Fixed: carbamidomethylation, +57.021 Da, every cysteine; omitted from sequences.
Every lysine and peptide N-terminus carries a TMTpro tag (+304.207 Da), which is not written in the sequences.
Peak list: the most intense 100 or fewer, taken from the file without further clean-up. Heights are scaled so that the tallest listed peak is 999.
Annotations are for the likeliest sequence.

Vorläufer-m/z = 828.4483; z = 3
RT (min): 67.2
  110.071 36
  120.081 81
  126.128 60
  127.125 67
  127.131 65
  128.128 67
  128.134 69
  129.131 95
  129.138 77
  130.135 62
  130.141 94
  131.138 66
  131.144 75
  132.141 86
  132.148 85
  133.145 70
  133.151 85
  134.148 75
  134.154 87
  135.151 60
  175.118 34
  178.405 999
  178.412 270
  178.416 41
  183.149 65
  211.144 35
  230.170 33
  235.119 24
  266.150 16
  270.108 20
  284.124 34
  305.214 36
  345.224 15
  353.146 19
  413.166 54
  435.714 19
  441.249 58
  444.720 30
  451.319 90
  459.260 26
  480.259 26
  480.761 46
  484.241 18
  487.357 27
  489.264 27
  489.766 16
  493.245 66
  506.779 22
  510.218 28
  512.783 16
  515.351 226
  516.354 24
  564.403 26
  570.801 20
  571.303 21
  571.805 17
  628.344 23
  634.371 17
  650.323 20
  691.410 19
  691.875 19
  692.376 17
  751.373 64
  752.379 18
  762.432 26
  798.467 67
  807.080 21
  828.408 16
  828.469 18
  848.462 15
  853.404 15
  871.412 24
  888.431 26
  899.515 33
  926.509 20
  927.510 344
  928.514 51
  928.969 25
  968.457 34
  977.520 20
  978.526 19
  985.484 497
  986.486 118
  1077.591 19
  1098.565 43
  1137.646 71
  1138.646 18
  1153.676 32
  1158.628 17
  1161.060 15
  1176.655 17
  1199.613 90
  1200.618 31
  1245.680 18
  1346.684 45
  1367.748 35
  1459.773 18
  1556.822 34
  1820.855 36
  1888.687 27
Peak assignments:
| m/z | ion |
|---|---|
| 175.12 | y1 |
| 650.32 | y5 |
| 751.37 | y6 |
| 888.43 | y7 |
| 444.72 | y7^2 |
| 985.48 | y8 |
| 493.25 | y8^2 |
| 1098.57 | y9 |
| 1199.61 | y10 |
| 1346.68 | y11 |
| 1459.77 | y12 |
| 1556.82 | y13 |
| 515.35 | b2 |
| 798.47 | b5 |
| 927.51 | b6 |
| 1137.65 | b8 |
| 871.41 | y7-NH3 |
| 435.71 | y7-H2O^2 |
| 968.46 | y8-NH3 |
| 484.24 | y8-H2O^2 |
| 1367.75 | b10-H2O |
| 487.36 | a2 |
| 899.52 | a6 |
| 183.15 | LP-CO internal |
| 211.14 | LP internal |
| 235.12 | PH internal |
| 284.12 | PGE internal |
| 413.17 | PGEE internal |
| 459.26 | PLFT internal |
| 510.22 | PGEEP internal |
| 110.07 | imm. H |
| 120.08 | imm. F |
| 305.21 | tag ion |
| 126.13 | reporter |
| 127.13 | reporter |
| 127.13 | reporter |
| 128.13 | reporter |
| 128.13 | reporter |
| 129.13 | reporter |
| 129.14 | reporter |
| 130.14 | reporter |
| 130.14 | reporter |
| 131.14 | reporter |
| 131.14 | reporter |
| 132.14 | reporter |
| 132.15 | reporter |
| 133.15 | reporter |
| 133.15 | reporter |
| 134.15 | reporter |
| 134.15 | reporter |
| 135.15 | reporter |
| 516.35 | b2+i |
| 752.38 | y6+i |
| 928.51 | b6+i |
| 986.49 | y8+i |
| 1138.65 | b8+i |
| 1200.62 | y10+i |
ID: PLPGEEPLFTIPHTQEAFR
Estimated confidence: 99%
Calculated monoisotopic mass: 2482.3181 Da; Error: +2.0 ppm; Bond coverage: 12 of 18; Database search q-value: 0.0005; Organism: Homo sapiens; Neutral mass: 2482.323 Da; Residues the ladder does not order: P1-L2, P3-E5, Q15-F18

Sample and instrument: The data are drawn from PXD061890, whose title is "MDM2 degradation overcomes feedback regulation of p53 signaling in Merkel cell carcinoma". Origin (species): Homo sapiens. Protease used: trypsin. Acquired on Orbitrap Fusion Lumos with HCD.